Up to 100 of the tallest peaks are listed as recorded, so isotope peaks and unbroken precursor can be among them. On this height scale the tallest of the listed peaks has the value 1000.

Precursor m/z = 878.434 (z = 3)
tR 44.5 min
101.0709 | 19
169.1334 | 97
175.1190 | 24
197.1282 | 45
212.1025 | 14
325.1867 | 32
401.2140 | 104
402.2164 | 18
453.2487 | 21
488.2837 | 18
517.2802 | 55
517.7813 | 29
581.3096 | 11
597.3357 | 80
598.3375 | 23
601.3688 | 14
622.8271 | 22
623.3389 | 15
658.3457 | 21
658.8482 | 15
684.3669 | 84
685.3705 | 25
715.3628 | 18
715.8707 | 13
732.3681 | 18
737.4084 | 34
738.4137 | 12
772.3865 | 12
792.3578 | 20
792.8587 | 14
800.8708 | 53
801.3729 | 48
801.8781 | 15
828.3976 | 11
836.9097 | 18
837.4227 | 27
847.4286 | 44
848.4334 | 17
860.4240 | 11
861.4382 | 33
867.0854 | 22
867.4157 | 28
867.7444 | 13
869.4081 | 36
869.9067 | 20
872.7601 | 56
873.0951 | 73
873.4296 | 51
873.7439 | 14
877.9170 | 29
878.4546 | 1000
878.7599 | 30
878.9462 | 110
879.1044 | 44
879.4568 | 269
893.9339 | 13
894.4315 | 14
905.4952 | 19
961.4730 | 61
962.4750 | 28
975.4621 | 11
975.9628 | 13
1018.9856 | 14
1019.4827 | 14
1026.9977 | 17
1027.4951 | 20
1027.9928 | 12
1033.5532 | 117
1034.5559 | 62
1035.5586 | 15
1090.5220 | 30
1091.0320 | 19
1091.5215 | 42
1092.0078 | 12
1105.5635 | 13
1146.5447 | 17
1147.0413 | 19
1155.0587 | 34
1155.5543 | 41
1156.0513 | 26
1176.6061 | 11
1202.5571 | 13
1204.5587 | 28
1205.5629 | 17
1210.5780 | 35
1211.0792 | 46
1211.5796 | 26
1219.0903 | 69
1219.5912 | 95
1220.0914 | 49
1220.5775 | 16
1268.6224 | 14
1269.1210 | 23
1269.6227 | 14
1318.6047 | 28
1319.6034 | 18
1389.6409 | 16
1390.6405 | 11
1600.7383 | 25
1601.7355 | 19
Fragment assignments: 175.12 (y1+ +R), 401.21 (y3+ +PE), 597.34 (y5+ +PV), 684.37 (y6+ +S), 847.43 (y7+ +Y), 961.47 (y8+ +N), 1090.52 (y9+ +E), 1204.56 (y10+ +N), 1318.60 (y11+ +N), 1389.64 (y12+ +A), 1600.74 (y14+ +PN), 800.87 (y14++), 1027.00 (y18++), 1155.06 (y20++ +QQ), 1219.09 (y21++ +Q), 1268.62 (y22++ +V), 197.13 (b2+ +PV), 325.19 (b3+ +Q), 453.25 (b4+ +Q), 581.31 (b5+ +Q), 737.41 (b6+ +R), 905.50 (b8+ +PA), 1033.55 (b9+ +Q), 517.28 (b9++), 622.83 (b11++ +PN), 658.35 (b12++ +A), 715.36 (b13++ +N), 772.39 (b14++ +N), 836.91 (b15++ +E), 893.93 (b16++ +N), 975.46 (b17++ +Y), 1018.99 (b18++ +S), 792.36 (y14-NH3++), 1146.54 (y20-NH3++), 1210.58 (y21-NH3++), 828.40 (b15-NH3++), 169.13 (a2+), 872.76 (p-NH3+++), 212.10 (internal-PN), 101.07 (Imm-Q), 402.22 (y3+ iso1), 517.78 (b9++ iso1), 598.34 (y5+ iso1), 658.85 (b12++ iso1), 685.37 (y6+ iso1), 715.87 (b13++ iso1), 738.41 (b6+ iso1), 792.86 (y14-NH3++ iso1), 801.37 (y14++ iso1), 801.88 (y14++ iso2), 848.43 (y7+ iso1), 873.10 (p-NH3+++ iso1), 873.43 (p-NH3+++ iso2), 894.43 (b16++ iso1), 962.48 (y8+ iso1), 975.96 (b17++ iso1), 1019.48 (b18++ iso1), 1027.50 (y18++ iso1), 1027.99 (y18++ iso2), 1034.56 (b9+ iso1), 1035.56 (b9+ iso2), 1147.04 (y20-NH3++ iso1), 1155.55 (y20++ iso1), 1156.05 (y20++ iso2), 1205.56 (y10+ iso1), 1211.08 (y21-NH3++ iso1), 1211.58 (y21-NH3++ iso2), 1219.59 (y21++ iso1), 1220.09 (y21++ iso2), 1269.12 (y22++ iso1), 1269.62 (y22++ iso2), 1319.60 (y11+ iso1), 1390.64 (y12+ iso1), 1601.74 (y14+ iso1)
Proposed peptides:
- PVQQQRPAQPNANNENYSPVPER, almost certain
Share of listed intensity explained: 56%
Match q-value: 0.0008
Source protein: Transcription termination factor Rho (rho, A0A412YG08)
Protein's organism: Bacteroides intestinalis

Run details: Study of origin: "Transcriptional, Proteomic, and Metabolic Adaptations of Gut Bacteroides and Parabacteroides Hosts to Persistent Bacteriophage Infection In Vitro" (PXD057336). Proteins were cut into peptides with trypsin. Setup: Orbitrap Exploris 480, HCD.